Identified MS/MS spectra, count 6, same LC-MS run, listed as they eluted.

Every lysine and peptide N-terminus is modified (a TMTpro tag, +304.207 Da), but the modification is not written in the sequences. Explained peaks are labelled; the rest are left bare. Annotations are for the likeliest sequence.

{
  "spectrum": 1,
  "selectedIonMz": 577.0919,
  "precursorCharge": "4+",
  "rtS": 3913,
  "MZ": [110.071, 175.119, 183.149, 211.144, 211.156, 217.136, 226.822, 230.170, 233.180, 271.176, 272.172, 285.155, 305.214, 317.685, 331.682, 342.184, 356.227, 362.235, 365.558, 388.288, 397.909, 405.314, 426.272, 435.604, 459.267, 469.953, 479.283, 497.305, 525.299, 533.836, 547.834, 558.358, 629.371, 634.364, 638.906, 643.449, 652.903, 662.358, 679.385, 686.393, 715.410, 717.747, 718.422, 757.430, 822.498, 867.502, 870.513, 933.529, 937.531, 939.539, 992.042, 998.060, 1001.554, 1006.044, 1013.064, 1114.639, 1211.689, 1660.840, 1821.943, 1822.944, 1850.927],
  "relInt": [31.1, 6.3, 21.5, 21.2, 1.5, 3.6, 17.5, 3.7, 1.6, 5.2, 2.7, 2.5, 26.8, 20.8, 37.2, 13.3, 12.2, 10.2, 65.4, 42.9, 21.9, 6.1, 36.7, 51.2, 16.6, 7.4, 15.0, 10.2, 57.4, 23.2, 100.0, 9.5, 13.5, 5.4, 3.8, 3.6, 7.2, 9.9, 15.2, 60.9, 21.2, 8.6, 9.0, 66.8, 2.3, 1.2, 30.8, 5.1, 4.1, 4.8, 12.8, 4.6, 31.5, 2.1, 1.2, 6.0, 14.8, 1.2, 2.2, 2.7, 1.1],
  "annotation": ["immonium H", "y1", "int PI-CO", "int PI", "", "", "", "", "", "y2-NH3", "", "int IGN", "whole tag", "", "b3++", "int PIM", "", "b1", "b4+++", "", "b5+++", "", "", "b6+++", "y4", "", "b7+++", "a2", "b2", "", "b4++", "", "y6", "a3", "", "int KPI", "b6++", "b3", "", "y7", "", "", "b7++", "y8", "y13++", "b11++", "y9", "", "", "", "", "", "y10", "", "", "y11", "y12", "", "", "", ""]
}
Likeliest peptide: GYHKPIMLAGGIGNIR
Probability correct: 99%
Modified residues: only the fixed ones; Elemental formula: C92[13C]14H175N25[15N]4O25S; Bonds covered: 13 of 15; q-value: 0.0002; Order not shown by the fragments: G13-I15

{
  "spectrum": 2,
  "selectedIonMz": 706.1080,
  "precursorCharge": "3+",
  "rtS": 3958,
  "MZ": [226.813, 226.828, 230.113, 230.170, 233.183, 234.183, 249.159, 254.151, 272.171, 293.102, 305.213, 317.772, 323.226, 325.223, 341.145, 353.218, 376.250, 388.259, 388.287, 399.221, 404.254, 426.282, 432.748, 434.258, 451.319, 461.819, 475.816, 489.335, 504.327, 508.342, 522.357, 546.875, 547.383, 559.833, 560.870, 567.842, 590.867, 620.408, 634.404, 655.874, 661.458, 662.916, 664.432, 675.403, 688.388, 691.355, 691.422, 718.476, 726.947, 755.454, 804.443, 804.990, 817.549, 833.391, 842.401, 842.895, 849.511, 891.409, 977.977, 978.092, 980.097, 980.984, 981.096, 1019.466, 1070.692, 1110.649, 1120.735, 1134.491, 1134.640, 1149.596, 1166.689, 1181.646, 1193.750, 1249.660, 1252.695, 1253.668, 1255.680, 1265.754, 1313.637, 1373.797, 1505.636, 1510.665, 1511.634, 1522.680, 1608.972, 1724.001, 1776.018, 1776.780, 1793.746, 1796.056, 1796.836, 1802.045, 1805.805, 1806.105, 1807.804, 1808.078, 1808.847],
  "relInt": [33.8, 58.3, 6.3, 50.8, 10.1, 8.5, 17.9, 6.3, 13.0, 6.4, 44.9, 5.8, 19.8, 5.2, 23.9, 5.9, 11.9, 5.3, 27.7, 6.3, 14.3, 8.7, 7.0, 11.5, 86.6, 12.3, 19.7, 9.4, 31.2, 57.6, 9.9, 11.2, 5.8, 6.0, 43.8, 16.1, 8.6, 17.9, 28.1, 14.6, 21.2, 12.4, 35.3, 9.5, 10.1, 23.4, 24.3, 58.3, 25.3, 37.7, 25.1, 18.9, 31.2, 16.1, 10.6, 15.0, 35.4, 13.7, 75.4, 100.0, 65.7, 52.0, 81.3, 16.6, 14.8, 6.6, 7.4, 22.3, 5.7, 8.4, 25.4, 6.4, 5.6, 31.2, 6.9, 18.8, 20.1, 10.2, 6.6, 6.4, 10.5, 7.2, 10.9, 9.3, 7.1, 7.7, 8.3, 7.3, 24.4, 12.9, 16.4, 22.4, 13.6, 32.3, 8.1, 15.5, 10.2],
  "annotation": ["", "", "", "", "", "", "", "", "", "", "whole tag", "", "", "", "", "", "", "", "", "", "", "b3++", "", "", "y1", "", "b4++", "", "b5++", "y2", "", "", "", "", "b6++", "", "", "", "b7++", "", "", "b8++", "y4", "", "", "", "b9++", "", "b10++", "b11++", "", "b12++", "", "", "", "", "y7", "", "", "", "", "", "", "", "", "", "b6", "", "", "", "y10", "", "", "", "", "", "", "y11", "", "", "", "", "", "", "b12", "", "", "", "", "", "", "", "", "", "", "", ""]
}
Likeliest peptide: GGKVGLFGGAGVGK
Probability correct: 99%
Modified residues: only the fixed ones; Elemental formula: C78[13C]21H165N19[15N]6O24; Bonds covered: 11 of 13; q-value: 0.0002; Order not shown by the fragments: G1-K3

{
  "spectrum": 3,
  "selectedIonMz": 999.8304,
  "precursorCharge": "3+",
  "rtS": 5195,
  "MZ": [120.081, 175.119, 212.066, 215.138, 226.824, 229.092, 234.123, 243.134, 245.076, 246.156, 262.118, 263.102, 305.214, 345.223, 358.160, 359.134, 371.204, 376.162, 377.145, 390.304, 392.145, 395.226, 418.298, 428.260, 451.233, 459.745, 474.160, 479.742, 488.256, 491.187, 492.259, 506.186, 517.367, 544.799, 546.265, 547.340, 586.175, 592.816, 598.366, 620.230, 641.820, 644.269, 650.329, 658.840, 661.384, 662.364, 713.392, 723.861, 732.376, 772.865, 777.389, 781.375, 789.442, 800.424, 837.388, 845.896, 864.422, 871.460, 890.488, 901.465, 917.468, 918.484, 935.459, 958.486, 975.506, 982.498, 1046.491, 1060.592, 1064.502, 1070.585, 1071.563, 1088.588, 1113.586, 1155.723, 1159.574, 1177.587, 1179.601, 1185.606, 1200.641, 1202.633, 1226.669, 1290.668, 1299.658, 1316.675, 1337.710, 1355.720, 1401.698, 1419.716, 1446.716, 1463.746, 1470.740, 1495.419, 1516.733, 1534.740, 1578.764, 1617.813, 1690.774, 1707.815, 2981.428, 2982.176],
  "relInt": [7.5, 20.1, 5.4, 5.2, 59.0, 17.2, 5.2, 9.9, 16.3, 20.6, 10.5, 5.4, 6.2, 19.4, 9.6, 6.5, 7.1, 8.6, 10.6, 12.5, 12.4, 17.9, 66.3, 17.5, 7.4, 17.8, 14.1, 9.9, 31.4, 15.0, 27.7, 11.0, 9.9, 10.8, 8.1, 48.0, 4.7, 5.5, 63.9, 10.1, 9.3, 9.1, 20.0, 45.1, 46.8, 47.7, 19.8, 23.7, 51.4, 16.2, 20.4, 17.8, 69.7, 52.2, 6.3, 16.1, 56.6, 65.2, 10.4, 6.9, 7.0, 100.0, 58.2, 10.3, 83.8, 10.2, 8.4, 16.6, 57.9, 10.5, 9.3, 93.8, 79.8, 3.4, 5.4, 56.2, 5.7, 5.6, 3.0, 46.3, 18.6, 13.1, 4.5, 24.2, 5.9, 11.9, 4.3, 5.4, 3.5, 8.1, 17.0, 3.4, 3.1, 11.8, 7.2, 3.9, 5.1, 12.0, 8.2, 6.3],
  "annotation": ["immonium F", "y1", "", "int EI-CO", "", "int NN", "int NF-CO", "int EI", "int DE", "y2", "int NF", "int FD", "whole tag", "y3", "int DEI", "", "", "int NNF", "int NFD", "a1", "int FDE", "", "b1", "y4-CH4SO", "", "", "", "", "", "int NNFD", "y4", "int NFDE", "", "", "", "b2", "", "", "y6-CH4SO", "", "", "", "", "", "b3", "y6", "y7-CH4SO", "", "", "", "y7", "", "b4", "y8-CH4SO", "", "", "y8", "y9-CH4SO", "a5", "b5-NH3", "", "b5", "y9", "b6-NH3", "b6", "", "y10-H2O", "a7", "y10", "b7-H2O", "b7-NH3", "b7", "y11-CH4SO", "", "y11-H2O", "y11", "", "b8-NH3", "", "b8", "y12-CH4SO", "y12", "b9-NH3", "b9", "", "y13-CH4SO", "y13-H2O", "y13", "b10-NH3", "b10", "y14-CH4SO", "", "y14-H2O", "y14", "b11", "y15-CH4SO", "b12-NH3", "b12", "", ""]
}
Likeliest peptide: IENQEGLNNFDEILEASDGIM[+15.9949]VAR
Probability correct: 99%
Modified residues: oxidation on M21; Elemental formula: C121[13C]7H206N32[15N]2O46S; Bonds covered: 22 of 23; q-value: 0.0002; Order not shown by the fragments: G19-I20

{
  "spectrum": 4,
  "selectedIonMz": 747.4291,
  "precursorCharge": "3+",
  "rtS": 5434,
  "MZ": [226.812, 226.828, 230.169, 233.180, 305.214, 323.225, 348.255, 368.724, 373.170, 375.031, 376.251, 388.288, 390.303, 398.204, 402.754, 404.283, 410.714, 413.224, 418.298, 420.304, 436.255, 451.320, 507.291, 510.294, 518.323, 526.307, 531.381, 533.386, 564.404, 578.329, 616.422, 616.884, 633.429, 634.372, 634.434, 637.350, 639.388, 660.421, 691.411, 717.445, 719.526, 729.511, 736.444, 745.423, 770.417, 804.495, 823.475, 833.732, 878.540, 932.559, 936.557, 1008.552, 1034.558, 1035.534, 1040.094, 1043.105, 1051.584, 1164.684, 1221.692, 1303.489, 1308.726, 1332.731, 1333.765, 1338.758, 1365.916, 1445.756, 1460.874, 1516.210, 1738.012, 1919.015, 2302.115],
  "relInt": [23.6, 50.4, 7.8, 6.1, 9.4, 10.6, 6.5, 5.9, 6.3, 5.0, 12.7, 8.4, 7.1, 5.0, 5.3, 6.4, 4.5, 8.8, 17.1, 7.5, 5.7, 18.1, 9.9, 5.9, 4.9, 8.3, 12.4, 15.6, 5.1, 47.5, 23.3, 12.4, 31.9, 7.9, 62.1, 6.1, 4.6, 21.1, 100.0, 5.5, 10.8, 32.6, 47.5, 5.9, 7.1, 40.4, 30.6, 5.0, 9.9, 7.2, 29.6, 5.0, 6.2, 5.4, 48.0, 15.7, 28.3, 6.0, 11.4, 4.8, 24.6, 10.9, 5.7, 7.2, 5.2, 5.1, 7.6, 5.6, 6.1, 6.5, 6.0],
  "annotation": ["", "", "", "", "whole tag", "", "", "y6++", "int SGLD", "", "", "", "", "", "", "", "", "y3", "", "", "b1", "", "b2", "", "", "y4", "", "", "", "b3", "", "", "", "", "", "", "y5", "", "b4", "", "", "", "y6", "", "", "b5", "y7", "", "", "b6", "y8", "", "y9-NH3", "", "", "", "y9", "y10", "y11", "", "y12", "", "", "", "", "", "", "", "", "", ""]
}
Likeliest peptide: MAALIQSGLDLSPIITHR
Probability correct: 99%
Modified residues: only the fixed ones; Elemental formula: C93[13C]7H171N25[15N]2O28S; Bonds covered: 15 of 17; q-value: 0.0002; Order not shown by the fragments: T16-R18

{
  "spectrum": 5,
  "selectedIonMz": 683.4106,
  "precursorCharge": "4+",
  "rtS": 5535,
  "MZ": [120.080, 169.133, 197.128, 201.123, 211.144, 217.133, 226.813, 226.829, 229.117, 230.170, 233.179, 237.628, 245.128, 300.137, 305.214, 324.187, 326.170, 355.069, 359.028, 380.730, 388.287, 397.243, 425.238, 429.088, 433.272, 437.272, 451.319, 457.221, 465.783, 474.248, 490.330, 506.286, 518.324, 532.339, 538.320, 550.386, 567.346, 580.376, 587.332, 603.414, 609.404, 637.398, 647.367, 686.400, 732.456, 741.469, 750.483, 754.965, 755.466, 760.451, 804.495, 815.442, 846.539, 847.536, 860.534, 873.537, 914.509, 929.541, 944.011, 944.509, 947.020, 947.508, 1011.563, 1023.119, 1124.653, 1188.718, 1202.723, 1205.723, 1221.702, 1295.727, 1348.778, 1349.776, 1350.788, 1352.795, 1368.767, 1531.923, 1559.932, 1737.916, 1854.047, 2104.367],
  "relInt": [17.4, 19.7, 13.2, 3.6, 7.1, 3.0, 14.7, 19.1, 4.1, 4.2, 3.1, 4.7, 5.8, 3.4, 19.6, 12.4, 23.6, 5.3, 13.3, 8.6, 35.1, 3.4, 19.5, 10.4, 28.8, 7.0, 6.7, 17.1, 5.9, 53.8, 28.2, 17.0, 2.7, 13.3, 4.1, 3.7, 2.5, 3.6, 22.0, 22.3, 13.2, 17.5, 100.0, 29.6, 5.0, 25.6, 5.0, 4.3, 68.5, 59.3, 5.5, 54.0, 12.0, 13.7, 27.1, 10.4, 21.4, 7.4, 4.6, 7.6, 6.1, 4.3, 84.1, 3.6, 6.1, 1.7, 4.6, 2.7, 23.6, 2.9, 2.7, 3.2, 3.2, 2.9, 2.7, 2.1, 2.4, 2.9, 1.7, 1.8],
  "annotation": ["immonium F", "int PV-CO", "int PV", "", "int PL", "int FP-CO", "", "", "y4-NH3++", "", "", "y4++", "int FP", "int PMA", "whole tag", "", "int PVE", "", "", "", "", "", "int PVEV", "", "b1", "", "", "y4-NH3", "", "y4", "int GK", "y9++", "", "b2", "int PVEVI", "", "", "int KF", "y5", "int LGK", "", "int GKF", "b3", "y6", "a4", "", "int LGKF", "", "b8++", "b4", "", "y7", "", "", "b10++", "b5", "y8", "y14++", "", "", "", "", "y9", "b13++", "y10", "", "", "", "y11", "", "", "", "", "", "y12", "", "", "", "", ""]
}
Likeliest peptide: QVDILGKFPLPVEVIPMAR
Probability correct: 99%
Modified residues: only the fixed ones; Elemental formula: C115[13C]14H214N26[15N]4O31S; Bonds covered: 14 of 18; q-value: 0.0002; Order not shown by the fragments: G6-K7, P16-R19

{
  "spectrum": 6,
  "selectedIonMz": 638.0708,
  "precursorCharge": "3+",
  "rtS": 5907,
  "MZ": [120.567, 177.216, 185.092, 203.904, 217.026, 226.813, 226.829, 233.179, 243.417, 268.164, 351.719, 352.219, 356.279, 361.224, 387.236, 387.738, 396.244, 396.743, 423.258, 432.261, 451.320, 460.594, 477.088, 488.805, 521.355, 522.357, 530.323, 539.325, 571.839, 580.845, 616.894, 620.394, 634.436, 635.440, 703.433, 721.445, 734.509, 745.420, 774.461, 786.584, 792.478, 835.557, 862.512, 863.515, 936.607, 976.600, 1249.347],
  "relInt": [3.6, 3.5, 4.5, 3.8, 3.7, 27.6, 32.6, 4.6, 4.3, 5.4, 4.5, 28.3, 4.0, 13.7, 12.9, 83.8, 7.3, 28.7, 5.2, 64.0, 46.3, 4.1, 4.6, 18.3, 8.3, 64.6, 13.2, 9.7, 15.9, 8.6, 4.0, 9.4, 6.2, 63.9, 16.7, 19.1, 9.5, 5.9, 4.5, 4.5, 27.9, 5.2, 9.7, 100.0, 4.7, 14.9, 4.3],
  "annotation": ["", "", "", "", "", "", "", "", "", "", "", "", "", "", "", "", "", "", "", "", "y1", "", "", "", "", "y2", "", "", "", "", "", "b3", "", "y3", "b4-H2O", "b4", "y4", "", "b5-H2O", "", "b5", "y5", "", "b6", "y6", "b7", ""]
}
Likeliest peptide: TTLTAAITTVLAK
Probability correct: 99%
Modified residues: only the fixed ones; Elemental formula: C74[13C]14H156N16[15N]4O25; Bonds covered: 10 of 12; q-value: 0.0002; Order not shown by the fragments: T1-L3

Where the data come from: Proteins were proteolysed with trypsin. The data come from Orbitrap Fusion Lumos.